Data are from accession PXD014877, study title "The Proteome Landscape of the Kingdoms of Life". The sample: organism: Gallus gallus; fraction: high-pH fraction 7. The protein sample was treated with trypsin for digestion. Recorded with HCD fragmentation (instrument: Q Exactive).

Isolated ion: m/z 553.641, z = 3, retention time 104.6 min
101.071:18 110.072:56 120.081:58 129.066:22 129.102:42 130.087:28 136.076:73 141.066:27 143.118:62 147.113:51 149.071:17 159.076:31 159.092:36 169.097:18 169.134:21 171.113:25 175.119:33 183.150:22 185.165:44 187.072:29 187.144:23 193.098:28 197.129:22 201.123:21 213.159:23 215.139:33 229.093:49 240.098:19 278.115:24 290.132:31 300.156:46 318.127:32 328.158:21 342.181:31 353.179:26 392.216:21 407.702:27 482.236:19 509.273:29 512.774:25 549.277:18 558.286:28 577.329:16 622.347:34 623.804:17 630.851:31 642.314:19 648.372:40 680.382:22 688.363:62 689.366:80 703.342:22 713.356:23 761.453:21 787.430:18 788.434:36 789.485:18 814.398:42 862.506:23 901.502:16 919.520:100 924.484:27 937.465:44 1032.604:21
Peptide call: ADLVNNLGTIAK[Carbamidomethyl]SGTK (highly likely)
Explained intensity: 30%
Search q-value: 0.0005
Observed mass: 1657.901 Da
Order not fixed by the main ion series: A1-D2, S13-T15
Labelled peaks:
129.102	y1-H2O
130.087	y1-NH3
147.113	y1
159.076	a2
187.072	b2
300.156	b3
342.181	int NNL
392.216	y4
577.329	y5
622.347	y12-NH3^2
630.851	y12^2
648.372	y6
680.382	y13^2
761.453	y7
862.506	y8
901.502	y9-H2O
919.520	y9
1032.604	y10